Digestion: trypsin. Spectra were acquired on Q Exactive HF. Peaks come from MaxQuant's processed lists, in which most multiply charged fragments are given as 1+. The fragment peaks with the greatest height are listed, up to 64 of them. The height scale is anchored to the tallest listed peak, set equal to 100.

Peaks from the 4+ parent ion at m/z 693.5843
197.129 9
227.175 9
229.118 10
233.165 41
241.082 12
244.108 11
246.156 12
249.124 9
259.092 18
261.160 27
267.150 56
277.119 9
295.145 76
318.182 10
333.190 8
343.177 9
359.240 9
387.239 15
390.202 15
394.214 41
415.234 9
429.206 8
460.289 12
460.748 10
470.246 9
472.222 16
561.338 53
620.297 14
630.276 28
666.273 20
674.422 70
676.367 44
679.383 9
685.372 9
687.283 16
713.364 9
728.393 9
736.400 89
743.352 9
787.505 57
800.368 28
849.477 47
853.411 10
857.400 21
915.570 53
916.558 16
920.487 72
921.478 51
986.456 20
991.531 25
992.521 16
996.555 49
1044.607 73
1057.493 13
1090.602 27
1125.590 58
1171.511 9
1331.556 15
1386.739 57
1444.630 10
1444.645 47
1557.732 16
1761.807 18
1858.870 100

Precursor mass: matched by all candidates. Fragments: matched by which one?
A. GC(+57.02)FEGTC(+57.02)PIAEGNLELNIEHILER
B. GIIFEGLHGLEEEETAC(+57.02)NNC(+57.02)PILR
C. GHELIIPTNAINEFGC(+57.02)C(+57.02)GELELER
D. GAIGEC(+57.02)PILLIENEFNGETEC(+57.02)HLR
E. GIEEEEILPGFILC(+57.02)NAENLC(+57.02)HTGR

It's E: GIEEEEILPGFILC(+57.02)NAENLC(+57.02)HTGR. b and y ion matches: 0 for A, 1 for B, 0 for C, 0 for D and 18 for E.

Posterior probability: 0.99
Ion assignments: 318.182 [internal GFI], 333.190 [y3], 415.234 [internal LPGF], 429.206 [b4], 470.246 [y4], 620.297 [y16+++], 630.276 [y5], 666.273 [y11++], 687.283 [b6], 743.352 [y6], 800.368 [b7], 857.400 [y7], 986.456 [y8], 1057.493 [y9], 1171.511 [y10], 1331.556 [y11], 1444.645 [y12], 1557.732 [y13], 1761.807 [y15], 1858.870 [y16]